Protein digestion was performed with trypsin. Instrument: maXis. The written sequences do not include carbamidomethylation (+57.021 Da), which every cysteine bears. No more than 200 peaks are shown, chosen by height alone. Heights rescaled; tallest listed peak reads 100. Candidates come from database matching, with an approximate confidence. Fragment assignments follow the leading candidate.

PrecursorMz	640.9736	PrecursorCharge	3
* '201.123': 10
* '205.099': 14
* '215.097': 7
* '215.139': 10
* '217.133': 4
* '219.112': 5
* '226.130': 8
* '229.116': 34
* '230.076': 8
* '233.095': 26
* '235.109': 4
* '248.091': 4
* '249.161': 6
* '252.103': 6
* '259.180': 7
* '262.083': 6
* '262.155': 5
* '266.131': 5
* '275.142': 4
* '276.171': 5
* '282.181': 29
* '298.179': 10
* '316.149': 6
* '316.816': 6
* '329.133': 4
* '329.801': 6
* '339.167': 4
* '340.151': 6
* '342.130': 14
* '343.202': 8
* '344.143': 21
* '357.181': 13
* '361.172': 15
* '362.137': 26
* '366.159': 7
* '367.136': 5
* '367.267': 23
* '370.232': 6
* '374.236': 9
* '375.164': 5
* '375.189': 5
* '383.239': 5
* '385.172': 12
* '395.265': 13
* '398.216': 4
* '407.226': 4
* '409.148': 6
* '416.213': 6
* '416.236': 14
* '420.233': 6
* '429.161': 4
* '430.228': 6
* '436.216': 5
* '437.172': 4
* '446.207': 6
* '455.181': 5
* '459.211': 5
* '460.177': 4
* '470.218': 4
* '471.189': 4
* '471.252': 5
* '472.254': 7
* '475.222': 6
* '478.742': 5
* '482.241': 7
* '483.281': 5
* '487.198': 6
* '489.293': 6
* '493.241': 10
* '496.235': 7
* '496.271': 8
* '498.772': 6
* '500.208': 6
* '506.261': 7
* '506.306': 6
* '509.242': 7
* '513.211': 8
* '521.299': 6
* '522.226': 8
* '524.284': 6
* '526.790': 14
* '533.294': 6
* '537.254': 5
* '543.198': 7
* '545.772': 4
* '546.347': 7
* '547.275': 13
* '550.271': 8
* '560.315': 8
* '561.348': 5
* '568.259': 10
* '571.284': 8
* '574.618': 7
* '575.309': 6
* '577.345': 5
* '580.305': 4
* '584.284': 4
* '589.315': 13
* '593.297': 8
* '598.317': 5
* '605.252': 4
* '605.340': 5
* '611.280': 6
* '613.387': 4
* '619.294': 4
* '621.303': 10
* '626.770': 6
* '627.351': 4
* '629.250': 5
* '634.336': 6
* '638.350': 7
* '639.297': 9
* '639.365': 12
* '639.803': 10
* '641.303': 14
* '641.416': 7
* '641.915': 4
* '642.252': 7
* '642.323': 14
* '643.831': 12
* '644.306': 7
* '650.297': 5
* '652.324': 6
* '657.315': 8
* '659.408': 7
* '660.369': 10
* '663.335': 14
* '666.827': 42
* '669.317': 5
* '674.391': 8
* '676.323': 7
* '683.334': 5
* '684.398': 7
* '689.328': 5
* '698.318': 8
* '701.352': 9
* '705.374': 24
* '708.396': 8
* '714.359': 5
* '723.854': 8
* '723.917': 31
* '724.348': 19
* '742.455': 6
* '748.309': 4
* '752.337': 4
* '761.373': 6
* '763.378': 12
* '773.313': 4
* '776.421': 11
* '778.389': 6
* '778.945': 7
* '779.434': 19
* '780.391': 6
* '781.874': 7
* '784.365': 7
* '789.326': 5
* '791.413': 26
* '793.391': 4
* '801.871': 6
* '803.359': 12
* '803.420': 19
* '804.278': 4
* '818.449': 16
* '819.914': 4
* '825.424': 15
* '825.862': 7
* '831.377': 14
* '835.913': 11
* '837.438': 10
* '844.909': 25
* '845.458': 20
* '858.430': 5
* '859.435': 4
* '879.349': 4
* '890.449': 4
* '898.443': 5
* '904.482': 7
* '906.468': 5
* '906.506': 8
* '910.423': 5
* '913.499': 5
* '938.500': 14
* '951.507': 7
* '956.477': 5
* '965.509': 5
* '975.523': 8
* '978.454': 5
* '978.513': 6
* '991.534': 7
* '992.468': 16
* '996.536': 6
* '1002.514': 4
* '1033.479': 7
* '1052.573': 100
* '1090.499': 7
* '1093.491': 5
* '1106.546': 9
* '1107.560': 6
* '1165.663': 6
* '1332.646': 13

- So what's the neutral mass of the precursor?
  The calculation (m/z − 1.00728) × 3 returns 1919.899 Da.

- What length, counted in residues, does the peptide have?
  16 amino acid residues.

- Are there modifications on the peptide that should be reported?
  Affirmative: deamidation on N8.

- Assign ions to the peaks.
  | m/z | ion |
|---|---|
| 660.369 | y5 |
| 791.413 | y6 +M |
| 904.482 | y7 +I |
| 991.534 | y8 +S |
| 496.271 | y8 2+ |
| 1106.546 | y9 +N(+0.98) |
| 1332.646 | y11 +PE |
| 666.827 | y11 2+ |
| 723.854 | y12 2+ +N |
| 780.391 | y13 2+ +I |
| 844.909 | y14 2+ +E |
| 910.423 | y15 2+ +M |
| 233.095 | b2 +TM |
| 362.137 | b3 +E |
| 475.222 | b4 +I |
| 835.913 | y14-H2O 2+ |
| 205.099 | a2 |

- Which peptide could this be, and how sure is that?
  * TMEINPEN(+0.98)SIMDELRK | 0.98

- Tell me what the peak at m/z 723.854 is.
  Ion y12 2+ is the peak at m/z 723.854: the last 12 residues (NPENSIMDELRK), charge 2+.

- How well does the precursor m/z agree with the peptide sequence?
  The expected m/z is 640.9729, making the error +1.1 ppm.

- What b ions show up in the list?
  b2, b3 and b4.

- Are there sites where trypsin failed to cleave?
  The missed-cleavage count is 1, with no cut after R15.